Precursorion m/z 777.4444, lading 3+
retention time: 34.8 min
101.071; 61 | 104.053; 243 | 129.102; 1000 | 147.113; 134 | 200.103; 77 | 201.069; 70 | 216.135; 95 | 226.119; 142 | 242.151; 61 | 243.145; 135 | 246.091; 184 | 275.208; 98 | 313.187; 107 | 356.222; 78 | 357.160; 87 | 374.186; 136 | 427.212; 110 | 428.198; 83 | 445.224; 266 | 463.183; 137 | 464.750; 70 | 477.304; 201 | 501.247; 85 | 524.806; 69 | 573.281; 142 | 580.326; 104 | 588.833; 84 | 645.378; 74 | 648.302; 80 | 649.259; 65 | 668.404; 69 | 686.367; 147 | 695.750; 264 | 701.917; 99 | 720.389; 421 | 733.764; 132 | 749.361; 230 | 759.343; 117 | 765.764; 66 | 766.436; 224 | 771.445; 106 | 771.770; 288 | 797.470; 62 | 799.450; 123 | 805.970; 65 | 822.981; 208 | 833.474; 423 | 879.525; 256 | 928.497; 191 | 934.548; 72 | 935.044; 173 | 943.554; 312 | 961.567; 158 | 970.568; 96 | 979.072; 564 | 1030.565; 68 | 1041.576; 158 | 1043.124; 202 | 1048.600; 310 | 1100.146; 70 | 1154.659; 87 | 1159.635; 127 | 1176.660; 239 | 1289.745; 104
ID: MNKAQLIELIQSKLGADTTKK (99%)
Modifications: none
Monoisotopic mass: 2329.3039 Da
Error: +3.2 ppm
Explained intensity: 87%
Protein: Histone family protein DNA-binding protein (Amuc_1896, B2UNJ4)
Protein positions: 1-21
Organism: Akkermansia muciniphila
Residues whose order the peaks leave open: G15-D17
Annotation: 147.113: y1+ | 275.208: y2+ | 477.304: y4+ | 720.389: y7+ | 833.474: y8+ | 961.567: y9+ | 1048.600: y10+ | 524.806: y10++ | 1176.660: y11+ | 588.833: y11++ | 1289.745: y12+ | 645.378: y12++ | 701.917: y13++ | 766.436: y14++ | 822.981: y15++ | 879.525: y16++ | 943.554: y17++ | 979.072: y18++ | 1043.124: y19++ | 695.750: y19+++ | 1100.146: y20++ | 733.764: y20+++ | 246.091: b2+ | 374.186: b3+ | 445.224: b4+ | 573.281: b5+ | 686.367: b6+ | 799.450: b7+ | 928.497: b8+ | 464.750: b8++ | 1041.576: b9+ | 1154.659: b10+ | 805.970: b14++ | 129.102: y1-H2O+ | 1159.635: y11-NH3+ | 580.326: y11-NH3++ | 934.548: y17-H2O++ | 935.044: y17-NH3++ | 357.160: b3-NH3+ | 427.212: b4-H2O+ | 428.198: b4-NH3+ | 771.445: p-H2O+++ | 771.770: p-NH3+++ | 200.103: internal AQ | 216.135: internal SK | 242.151: internal QL | 243.145: internal NK | 313.187: internal AQL | 101.071: immonium Q | 104.053: immonium M

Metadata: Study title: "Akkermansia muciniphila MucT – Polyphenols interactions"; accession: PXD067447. The biological source of the sample is Akkermansia muciniphila ATCC BAA-835. Sample details: strain: MucT (ATCC BAA-835); material: cells; medium: basal medium; treatment: vehicle control; time: 21 h. For digestion, trypsin was used. Fragment spectra were generated by HCD and measured on Orbitrap Exploris 480.